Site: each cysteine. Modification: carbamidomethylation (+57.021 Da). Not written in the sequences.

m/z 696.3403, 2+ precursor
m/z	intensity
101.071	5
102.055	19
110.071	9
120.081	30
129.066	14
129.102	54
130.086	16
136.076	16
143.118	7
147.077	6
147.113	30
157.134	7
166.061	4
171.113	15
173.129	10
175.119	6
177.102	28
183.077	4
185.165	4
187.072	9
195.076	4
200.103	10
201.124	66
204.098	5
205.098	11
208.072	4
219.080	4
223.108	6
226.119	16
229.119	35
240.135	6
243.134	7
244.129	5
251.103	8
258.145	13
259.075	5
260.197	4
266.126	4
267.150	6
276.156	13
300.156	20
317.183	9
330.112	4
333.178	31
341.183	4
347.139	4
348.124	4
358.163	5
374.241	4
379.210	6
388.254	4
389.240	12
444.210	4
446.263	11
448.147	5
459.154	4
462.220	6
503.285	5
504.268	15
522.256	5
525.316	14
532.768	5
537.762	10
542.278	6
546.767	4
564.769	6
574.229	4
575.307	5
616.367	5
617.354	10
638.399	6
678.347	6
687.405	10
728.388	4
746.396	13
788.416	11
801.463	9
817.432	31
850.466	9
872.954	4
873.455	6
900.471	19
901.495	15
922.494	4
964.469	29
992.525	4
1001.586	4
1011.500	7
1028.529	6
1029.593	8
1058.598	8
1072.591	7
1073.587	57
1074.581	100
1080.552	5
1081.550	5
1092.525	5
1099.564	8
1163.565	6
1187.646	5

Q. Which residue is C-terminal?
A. Residue: lysine (K).

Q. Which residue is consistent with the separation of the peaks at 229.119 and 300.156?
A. The spacing comes out at 71.037. That corresponds to alanine (A), residue mass 71.037.

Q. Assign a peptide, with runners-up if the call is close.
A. DLAQM(+15.99)AEIDLEK, 99%

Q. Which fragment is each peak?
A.
  101.071 Imm-Q
  102.055 Imm-E
  129.102 y1-H2O
  130.086 y1-NH3
  147.113 y1
  201.124 a2
  229.119 b2
  258.145 y2-H2O
  276.156 y2
  300.156 b3
  330.112 internal M(+15.99)AE-H2O
  347.139 internal AQM(+15.99)
  348.124 internal M(+15.99)AE
  358.163 internal EID
  389.240 y3
  504.268 y4
  537.762 y9-H2O²⁺
  546.767 y9²⁺
  617.354 y5
  728.388 y6-H2O
  746.396 y6
  817.432 y7
  900.471 y8-CH4SO
  964.469 y8
  1028.529 y9-CH4SO
  1092.525 y9
  1099.564 y10-CH4SO
  1163.565 y10